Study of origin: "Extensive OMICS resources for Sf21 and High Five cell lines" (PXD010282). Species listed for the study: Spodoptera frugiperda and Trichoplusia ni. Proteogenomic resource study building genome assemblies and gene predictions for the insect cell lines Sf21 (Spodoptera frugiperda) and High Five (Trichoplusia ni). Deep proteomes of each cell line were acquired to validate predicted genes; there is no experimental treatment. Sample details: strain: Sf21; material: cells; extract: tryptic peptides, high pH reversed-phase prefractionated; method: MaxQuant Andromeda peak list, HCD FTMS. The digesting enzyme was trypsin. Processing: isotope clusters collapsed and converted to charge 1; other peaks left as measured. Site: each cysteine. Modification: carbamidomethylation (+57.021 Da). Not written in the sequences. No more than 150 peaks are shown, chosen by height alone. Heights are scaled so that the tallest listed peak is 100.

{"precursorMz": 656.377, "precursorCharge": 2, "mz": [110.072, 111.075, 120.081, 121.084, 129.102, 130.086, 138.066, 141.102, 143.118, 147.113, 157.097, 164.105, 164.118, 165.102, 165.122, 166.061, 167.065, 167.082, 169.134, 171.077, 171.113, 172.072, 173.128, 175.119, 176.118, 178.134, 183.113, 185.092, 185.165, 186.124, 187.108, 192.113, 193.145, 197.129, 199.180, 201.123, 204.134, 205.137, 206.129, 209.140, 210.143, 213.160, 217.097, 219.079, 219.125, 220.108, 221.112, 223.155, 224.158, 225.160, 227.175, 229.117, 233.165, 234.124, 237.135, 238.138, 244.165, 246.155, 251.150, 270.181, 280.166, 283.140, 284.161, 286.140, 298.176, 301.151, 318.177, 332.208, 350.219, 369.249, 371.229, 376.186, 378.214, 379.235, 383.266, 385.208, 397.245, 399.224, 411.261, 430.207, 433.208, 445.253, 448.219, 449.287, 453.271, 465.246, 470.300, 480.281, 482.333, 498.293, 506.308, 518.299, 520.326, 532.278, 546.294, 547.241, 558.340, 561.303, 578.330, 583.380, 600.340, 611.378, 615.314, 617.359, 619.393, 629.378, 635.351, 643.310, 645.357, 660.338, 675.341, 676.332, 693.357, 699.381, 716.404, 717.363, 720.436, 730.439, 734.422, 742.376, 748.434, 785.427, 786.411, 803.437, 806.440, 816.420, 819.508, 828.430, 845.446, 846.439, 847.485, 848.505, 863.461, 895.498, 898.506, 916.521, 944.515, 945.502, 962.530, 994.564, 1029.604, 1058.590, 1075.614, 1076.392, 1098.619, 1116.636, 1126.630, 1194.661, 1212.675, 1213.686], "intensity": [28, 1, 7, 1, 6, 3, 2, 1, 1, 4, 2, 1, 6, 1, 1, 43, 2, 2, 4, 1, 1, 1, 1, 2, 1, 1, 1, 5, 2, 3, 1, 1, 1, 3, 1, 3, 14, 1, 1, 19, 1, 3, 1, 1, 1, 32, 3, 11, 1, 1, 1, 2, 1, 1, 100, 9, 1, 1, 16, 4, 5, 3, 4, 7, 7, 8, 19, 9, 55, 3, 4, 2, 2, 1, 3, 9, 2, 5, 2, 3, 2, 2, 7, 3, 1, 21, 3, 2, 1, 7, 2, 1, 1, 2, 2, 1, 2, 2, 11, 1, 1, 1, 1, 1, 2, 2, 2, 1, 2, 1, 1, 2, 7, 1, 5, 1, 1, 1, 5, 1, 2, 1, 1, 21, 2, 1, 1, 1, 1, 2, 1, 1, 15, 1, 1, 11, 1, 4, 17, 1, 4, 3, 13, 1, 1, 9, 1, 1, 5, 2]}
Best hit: VHLVGIDIFNGK
Reliability: firm, 99%
Elemental formula: C61H98N16O16
Theoretical neutral mass: 1310.7347 Da
Protein: Eukaryotic translation initiation factor 5A (eIF-5A, P62925)
Organism: Spodoptera frugiperda
Order not fixed by the main ion series: none
Identified fragments: [(110.072, "H immonium"), (111.075, "H immonium isotope"), (120.081, "F immonium"), (121.084, "F immonium isotope"), (129.102, "y1-H2O"), (130.086, "y1-NH3"), (143.118, "GI-CO internal"), (147.113, "y1"), (157.097, "VG internal"), (171.113, "GI internal"), (172.072, "NG internal"), (185.165, "LV-CO internal"), (186.124, "y2-H2O"), (187.108, "y2-NH3"), (201.123, "ID-CO internal"), (204.134, "y2"), (205.137, "y2 isotope"), (209.140, "a2"), (210.143, "a2 isotope"), (213.160, "LV internal"), (219.125, "b2-H2O"), (223.155, "HL-CO internal"), (224.158, "HL-CO internal isotope"), (225.160, "HL-CO internal 2nd isotope"), (229.117, "ID internal"), (237.135, "b2"), (238.138, "b2 isotope"), (251.150, "HL internal"), (270.181, "LVG internal"), (286.140, "GID internal"), (301.151, "y3-NH3"), (318.177, "y3"), (332.208, "b3-H2O"), (350.219, "b3"), (376.186, "DIF internal"), (383.266, "LVGI internal"), (385.208, "VGID internal"), (399.224, "GIDI internal"), (448.219, "y4-NH3"), (449.287, "b4"), (465.246, "y4"), (506.308, "b5"), (546.294, "b10-NH3 2+"), (561.303, "y5-NH3"), (578.330, "y5"), (619.393, "b6"), (675.341, "y6-H2O"), (676.332, "y6-NH3"), (693.357, "y6"), (716.404, "b7-H2O"), (734.422, "b7"), (806.440, "y7"), (845.446, "y8-H2O"), (846.439, "y8-NH3"), (863.461, "y8"), (944.515, "y9-H2O"), (945.502, "y9-NH3"), (962.530, "y9"), (994.564, "b9"), (1058.590, "y10-NH3"), (1075.614, "y10"), (1194.661, "y11-H2O"), (1212.675, "y11"), (1213.686, "y11 isotope")]